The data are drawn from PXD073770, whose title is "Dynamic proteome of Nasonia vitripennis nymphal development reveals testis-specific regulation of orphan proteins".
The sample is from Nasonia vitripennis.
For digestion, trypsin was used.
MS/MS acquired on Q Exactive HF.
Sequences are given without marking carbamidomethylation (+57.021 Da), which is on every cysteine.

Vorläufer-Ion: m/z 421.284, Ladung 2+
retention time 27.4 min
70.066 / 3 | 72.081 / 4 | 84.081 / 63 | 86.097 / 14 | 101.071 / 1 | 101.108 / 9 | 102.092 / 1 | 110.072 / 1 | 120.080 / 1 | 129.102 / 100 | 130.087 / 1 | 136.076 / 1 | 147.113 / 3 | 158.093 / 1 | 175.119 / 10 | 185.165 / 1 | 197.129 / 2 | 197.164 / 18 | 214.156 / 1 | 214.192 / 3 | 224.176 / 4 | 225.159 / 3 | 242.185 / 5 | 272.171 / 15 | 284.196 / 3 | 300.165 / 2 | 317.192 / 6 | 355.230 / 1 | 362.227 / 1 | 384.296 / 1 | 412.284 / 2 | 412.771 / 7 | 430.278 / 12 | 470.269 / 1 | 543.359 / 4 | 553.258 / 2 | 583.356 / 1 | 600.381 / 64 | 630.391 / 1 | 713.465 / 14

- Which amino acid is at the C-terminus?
  Arginine [R].

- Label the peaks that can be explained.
  K-NH3 immonium (84.081), L/I immonium (86.097), a1 (101.108), y1-NH3 (158.093), y1 (175.119), a2 (214.192), b2-H2O (224.176), b2-NH3 (225.159), b2 (242.185), int(IGL) (284.196), y3-NH3 (300.165), y3 (317.192), int(GLIA) (355.230), prec-NH3²⁺ (412.771), y4 (430.278), y5 (543.359), y6-NH3 (583.356), y6 (600.381), y7 (713.465)

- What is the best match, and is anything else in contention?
  1. KIGLIAAR - 99%